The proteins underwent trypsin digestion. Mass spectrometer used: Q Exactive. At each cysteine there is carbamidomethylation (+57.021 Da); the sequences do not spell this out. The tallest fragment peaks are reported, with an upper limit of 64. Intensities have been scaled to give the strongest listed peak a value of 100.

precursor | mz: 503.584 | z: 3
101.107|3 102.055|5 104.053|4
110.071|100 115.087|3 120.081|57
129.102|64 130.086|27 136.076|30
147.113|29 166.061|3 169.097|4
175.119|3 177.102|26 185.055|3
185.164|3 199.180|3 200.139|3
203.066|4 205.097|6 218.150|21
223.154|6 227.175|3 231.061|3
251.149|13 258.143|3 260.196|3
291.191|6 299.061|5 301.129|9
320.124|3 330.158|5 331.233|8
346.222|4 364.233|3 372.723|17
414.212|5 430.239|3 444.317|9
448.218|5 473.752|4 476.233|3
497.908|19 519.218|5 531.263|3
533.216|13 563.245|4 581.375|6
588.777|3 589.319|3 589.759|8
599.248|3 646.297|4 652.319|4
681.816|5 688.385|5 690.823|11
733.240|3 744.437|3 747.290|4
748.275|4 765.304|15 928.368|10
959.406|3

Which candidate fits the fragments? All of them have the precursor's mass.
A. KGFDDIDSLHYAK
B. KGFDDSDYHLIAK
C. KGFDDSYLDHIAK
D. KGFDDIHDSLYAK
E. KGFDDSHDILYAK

B. For the b and y ions, the match counts are 10 for A, 21 for B, 13 for C, 10 for D and 11 for E.

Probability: 99%
Fragment annotation: 147.11: y1 +K, 218.15: y2 +A, 331.23: y3 +I, 444.32: y4 +L, 581.38: y5 +H, 291.19: y5 2+, 744.44: y6 +Y, 372.72: y6 2+, 430.24: y7 2+ +D, 473.75: y8 2+ +S, 531.26: y9 2+ +D, 588.78: y10 2+ +D, 690.82: y12 2+ +GF, 448.22: b4, 563.25: b5 +D, 765.30: b7 +SD, 928.37: b8 +Y, 533.22: b9 2+ +H, 589.76: b10 2+ +L, 646.30: b11 2+ +I, 681.82: b12 2+ +A, 129.10: y1-H2O, 130.09: y1-NH3, 200.14: y2-H2O, 169.10: b2-NH3, 747.29: b7-H2O, 748.28: b7-NH3, 101.11: a1, 497.91: precursor-NH3 3+, 177.10: internal GF-CO, 185.06: internal DS-H2O, 199.18: internal LI-CO, 203.07: internal DS, 205.10: internal GF, 223.15: internal HL-CO, 227.18: internal LI, 231.06: internal DD, 251.15: internal HL, 301.13: internal YH, 320.12: internal GFD, 364.23: internal HLI, 414.21: internal YHL, 110.07: imm H, 120.08: imm F, 136.08: imm Y